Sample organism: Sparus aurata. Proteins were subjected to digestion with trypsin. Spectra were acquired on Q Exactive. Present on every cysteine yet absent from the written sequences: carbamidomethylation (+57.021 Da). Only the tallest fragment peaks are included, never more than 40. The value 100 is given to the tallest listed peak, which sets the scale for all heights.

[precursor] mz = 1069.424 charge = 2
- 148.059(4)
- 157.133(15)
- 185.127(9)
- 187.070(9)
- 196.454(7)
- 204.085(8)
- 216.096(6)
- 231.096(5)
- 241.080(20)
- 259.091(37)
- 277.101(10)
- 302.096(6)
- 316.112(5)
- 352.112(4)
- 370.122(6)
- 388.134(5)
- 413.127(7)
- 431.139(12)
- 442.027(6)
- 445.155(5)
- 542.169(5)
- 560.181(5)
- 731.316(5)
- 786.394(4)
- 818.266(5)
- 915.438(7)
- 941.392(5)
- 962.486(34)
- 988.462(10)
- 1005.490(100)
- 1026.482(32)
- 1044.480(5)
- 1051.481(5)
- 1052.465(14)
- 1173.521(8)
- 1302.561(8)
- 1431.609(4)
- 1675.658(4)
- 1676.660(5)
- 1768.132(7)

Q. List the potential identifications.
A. AISQKEEEEEEEEDGEEE - 99%

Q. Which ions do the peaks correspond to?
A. 259.091 y2-H2O; 157.133 a2; 431.139 internal EEDG; 277.101 y2; 185.127 b2; 1302.561 b11; 1173.521 b10; 915.438 b8; 302.096 internal EDG; 1044.480 b9; 1676.660 b14 iso1; 316.112 internal GEE; 818.266 y7-H2O; 388.134 y3-H2O; 560.181 y5-H2O; 445.155 y4-H2O; 1431.609 b12; 786.394 b7; 148.059 y1; 1675.658 b14

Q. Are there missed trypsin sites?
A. missed=1; after K5.

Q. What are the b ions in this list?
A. b2, b7, b8, b9, b10, b11, b12 and b14.

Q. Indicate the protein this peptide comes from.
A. Interferon-induced protein 35 (IFI35, A0A671X926), residues 363 to 380.